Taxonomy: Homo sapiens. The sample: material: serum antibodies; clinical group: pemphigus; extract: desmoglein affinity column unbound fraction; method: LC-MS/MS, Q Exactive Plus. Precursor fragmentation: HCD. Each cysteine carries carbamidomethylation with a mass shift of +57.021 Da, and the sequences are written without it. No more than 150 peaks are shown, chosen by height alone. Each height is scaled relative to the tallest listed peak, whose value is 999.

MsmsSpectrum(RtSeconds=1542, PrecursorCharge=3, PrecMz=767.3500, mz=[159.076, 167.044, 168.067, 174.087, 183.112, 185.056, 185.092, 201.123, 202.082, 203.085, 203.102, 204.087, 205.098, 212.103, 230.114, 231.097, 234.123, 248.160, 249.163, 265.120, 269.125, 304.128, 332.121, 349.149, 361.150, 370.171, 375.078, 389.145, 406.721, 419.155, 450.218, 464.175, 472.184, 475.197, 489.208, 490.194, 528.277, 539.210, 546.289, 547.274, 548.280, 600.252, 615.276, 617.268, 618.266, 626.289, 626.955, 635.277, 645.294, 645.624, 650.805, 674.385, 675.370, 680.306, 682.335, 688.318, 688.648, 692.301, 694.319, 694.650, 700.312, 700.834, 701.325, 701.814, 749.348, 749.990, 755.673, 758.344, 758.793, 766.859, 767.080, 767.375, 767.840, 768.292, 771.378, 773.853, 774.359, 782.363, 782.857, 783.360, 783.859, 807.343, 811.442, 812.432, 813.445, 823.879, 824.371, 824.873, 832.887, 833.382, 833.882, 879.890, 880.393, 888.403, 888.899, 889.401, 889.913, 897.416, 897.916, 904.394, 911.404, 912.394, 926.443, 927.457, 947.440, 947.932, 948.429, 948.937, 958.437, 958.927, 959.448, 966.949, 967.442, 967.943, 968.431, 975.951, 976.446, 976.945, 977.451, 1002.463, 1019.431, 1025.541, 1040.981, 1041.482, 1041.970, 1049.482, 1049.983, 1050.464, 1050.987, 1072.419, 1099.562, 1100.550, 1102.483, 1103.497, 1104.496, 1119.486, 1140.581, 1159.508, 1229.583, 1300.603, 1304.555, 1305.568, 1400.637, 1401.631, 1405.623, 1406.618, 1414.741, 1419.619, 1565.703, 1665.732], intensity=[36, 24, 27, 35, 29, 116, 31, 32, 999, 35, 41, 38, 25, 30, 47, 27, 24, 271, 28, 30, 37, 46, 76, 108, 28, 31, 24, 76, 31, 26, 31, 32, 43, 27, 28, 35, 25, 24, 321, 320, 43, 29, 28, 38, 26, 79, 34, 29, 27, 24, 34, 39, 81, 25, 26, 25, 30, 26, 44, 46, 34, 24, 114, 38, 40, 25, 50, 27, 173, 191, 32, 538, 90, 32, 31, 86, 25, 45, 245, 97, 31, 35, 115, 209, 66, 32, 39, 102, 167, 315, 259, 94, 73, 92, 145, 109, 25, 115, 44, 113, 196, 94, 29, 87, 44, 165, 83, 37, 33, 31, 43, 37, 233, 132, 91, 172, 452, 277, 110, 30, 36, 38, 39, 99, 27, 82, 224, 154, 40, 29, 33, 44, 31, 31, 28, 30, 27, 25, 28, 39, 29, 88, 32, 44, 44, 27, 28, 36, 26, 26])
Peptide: SNFGTQTYTCNVDHKPSN[Deamidated]TK (98%)
Molecular formula: C96H146N28O36S; Error: +4.6 ppm; Explained intensity: 56%; Bonds covered: 15 of 19; From protein: Immunoglobulin heavy constant gamma 2 (IGHG2, P01859); Order taken from the database: S1-N2, N11-V12, S17-N18, T19-K20
Assignments: 159.08 int(GT), 174.09 a2, 185.06 b2-17, 185.09 int(PS), 202.08 b2, 203.09 b2 iso1, 205.10 int(FG), 212.10 int(TQ-18), 230.11 int(TQ), 248.16 y2, 249.16 y2 iso1, 265.12 int(TY), 332.12 b3-17, 349.15 b3, 389.15 b4-17, 406.72 y7^2+, 450.22 y4, 475.20 int(TCNV), 489.21 b5-18, 490.19 b5-17, 547.27 y5, 548.28 y5 iso1, 617.27 b6-18, 618.27 b6-18 iso1, 635.28 b6, 650.81 y11^2+, 675.37 y6, 701.33 y12^2+, 773.85 y13-18^2+, 774.36 y13-18^2+ iso1, 782.86 y13^2+, 783.36 y13^2+ iso1, 783.86 y13^2+ iso2, 812.43 y7, 824.37 y14-18^2+, 824.87 y14-17^2+, 833.38 y14^2+, 833.88 y14^2+ iso1, 888.40 y15-18^2+, 888.90 y15-17^2+, 889.40 y15-17^2+ iso1, 897.42 y15^2+, 897.92 y15^2+ iso1, 927.46 y8, 947.93 y16^2+, 948.43 y16^2+ iso1, 948.94 y16^2+ iso2, 967.44 y17-18^2+, 967.94 y17-18^2+ iso1, 976.45 y17^2+, 976.95 y17^2+ iso1, 977.45 y17^2+ iso2, 1040.98 y18-18^2+, 1041.48 y18-17^2+, 1049.98 y18^2+, 1140.58 y10, 1300.60 y11, 1401.63 y12, 1665.73 y14